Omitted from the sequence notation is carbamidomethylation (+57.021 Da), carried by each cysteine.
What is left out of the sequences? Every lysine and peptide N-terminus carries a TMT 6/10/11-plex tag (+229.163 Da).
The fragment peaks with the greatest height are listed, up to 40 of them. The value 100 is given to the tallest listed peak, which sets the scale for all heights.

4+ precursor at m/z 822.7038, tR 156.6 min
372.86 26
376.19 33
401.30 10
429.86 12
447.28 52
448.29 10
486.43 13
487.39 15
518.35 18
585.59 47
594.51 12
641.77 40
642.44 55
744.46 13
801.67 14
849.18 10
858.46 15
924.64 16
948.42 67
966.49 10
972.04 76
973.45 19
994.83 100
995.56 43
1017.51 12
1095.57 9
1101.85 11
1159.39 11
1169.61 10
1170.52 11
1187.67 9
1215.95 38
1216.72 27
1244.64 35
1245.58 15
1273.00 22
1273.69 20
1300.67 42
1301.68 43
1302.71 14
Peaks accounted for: [(376.19, "y1 +K"), (447.28, "y2 +A"), (518.35, "y3 +A"), (744.46, "y5 +PE"), (372.86, "y5^2+"), (401.30, "y6^2+ +G"), (858.46, "y7 +G"), (429.86, "y7^2+"), (486.43, "y8^2+ +L"), (994.83, "y17^2+"), (1101.85, "y19^2+ +TI"), (973.45, "b7"), (1187.67, "b9 +IT"), (594.51, "b9^2+"), (1300.67, "b10 +I"), (1159.39, "b19^2+"), (1215.95, "b20^2+ +L"), (1244.64, "b21^2+ +G"), (1273.00, "b22^2+ +G"), (1169.61, "b9-18"), (1170.52, "b9-17"), (972.04, "b16-18^2+"), (487.39, "a3 or b7^2+"), (448.29, "y2 isotope")]
Top hit: LATQSNEITIPVTFESRAQ[+0.9840]LGGPEAAK
Assignment confidence: 50%
Other candidates: LATQSNEITIPVTFESR[+0.9840]AQLGGPEAAK (prob. 35%); another sequence or form (prob. 15%)
From protein: Heat shock protein beta-1 (HSPB1, P04792); Protein positions: 172-198; Taxon: Homo sapiens; Observed mass: 3286.786 Da

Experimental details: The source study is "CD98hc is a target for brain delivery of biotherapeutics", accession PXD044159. Taxonomy: Homo sapiens. The protein sample was treated with trypsin for digestion. Instrument = Orbitrap Fusion; fragmentation = CID. Low-resolution MS/MS; allow 0.5 m/z on fragment masses.